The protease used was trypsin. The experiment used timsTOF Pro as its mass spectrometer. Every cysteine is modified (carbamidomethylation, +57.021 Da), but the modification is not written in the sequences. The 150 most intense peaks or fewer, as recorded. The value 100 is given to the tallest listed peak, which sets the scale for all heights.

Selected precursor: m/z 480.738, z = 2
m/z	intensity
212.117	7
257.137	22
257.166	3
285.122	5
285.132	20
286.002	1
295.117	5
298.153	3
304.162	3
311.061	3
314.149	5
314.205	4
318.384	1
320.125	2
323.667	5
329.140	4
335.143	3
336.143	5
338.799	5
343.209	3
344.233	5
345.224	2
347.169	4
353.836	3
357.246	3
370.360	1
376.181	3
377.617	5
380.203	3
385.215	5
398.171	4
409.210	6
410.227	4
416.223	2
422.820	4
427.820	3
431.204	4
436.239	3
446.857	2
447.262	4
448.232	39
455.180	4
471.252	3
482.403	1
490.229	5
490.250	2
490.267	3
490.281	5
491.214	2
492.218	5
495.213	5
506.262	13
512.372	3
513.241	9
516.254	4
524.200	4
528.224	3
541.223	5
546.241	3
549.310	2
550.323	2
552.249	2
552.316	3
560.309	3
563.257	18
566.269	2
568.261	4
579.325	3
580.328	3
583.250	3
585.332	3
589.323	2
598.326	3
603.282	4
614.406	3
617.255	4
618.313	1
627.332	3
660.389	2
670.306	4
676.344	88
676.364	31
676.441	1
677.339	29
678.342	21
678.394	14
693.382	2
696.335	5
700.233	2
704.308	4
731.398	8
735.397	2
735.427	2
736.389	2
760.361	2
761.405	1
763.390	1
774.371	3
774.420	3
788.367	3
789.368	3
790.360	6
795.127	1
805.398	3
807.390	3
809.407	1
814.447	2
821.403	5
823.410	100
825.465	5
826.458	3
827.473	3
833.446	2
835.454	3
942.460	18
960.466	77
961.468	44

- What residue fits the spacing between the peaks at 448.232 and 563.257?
  They sit 115.025 apart, and that matches aspartate (D) (residue mass 115.027).

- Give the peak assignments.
  y2 +CR = 335.143 | y3 +L = 448.232 | y4 +D = 563.257 | y5 +L = 676.344 | y6 +F = 823.410 | b2 +HF = 285.132 | b4 +LD = 513.241 | y3-NH3 = 431.204 | y4-NH3 = 546.241 | y6-H2O = 805.398 | b3-H2O = 380.203 | a2 = 257.137 | parent = 960.466 | parent isotope = 961.468

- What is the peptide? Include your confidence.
  HFLDLCR (fairly confident)

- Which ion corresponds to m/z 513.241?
  What appears at m/z 513.241 is b4, namely the first 4 residues (HFLD), charge 1+.

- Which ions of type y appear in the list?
  y2, y3, y4, y5 and y6.